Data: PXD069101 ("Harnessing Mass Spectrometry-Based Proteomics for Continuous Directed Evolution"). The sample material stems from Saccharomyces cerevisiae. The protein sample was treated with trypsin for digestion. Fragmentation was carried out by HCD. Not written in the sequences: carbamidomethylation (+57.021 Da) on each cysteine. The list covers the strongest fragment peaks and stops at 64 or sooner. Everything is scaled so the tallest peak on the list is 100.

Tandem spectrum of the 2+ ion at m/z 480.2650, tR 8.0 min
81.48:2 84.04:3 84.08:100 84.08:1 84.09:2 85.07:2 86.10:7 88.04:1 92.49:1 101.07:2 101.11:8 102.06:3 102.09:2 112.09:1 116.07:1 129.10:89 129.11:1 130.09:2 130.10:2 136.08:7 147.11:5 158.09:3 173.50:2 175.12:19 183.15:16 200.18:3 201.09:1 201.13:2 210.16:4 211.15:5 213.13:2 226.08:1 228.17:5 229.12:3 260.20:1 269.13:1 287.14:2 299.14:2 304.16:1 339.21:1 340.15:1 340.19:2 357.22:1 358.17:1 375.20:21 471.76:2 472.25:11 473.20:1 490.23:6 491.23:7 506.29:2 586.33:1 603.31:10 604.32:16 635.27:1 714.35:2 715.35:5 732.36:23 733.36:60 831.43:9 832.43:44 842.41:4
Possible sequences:
1) KVELDAER (99%)
Mods: none
Share of listed intensity explained: 44%
Backbone bonds with an ion: 7 of 7
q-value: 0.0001
Protein: Suppressor protein STM1 (STM1, P39015)
Residues: 171-178
Organism: Saccharomyces cerevisiae
Neutral mass: 958.515 Da
Peak assignments:
mz,ion
84.04,immonium E-H2O
84.08,immonium K-NH3
86.10,immonium L/I
88.04,immonium D
101.11,a1
102.06,immonium E
112.09,immonium R-NH3
158.09,y1-NH3
175.12,y1
200.18,a2
210.16,b2-H2O
211.15,b2-NH3
228.17,b2
287.14,y2-NH3
304.16,y2
339.21,b3-H2O
340.19,b3-NH3
357.22,b3
358.17,y3-NH3
375.20,y3
473.20,y4-NH3
490.23,y4
603.31,y5
714.35,y6-H2O
732.36,y6
831.43,y7